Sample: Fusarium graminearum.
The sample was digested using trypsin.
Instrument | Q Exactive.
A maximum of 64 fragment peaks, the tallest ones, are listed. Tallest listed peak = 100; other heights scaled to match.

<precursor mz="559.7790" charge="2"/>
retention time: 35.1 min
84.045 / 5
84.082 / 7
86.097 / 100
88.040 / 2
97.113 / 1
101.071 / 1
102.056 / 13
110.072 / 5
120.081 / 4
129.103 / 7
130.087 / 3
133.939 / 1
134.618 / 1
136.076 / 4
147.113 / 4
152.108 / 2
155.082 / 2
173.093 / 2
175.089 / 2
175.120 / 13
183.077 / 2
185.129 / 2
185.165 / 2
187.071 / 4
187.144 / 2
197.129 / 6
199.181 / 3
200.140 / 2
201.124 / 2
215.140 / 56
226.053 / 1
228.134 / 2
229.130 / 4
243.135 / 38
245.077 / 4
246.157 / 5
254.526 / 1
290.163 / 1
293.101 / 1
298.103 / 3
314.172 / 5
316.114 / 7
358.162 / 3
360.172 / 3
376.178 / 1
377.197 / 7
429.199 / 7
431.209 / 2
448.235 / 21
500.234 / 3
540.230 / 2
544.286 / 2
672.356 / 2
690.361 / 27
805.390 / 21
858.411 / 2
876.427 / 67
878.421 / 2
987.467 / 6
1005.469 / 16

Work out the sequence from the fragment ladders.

The 2+ precursor ion, m/z 559.7790, has neutral mass 1117.543 Da.

Start at 19.018 (water plus a proton) and follow the y series from the C-terminus:
y1 175.120: +156.102 = R
y2 246.157: +71.037 = A
y3 377.197: +131.040 = M
y4 448.235: +71.038 = A
y6 690.361: +242.126 = maybe E + L/I, or K + N; order not shown
y7 805.390: +115.029 = D
y8 876.427: +71.037 = A
y9 1005.469: +129.042 = E
Step from the final y ion to the whole peptide (MH+): 113.08 = L/I

Series: b; read from: N-terminus; start: a proton (1.007):
b2 243.135: +242.128 = maybe E + L/I, or K + N; order not shown
b3 314.172: +71.037 = A
b4 429.199: +115.027 = D

The steps fix LEAD[242.126]AMAR, where a mass stands for residues that they leave open. Mass does not tell L from I, so L stands for either.

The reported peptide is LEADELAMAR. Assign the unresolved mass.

EL accounts for the 242.126 gap (calc. 242.127).
Peptide mass: 1117.544 Da (calculated).

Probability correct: 99%
Assigned peaks: imm E-18 at 84.045, imm L/I at 86.097, imm D at 88.040, imm E at 102.056, y1 at 175.120, internal LA at 185.129, internal AD at 187.071, a2 at 215.140, y2-17 at 229.130, b2 at 243.135, internal DE at 245.077, y2 at 246.157, internal EAD-18 at 298.103, b3 at 314.172, internal EAD at 316.114, internal DEL at 358.162, y3-17 at 360.172, y3 at 377.197, b4 at 429.199, y4-17 at 431.209, y4 at 448.235, b5-18 at 540.230, y6-18 at 672.356, y6 at 690.361, y7 at 805.390, y8-18 at 858.411, y8 at 876.427, y9-18 at 987.467, y9 at 1005.469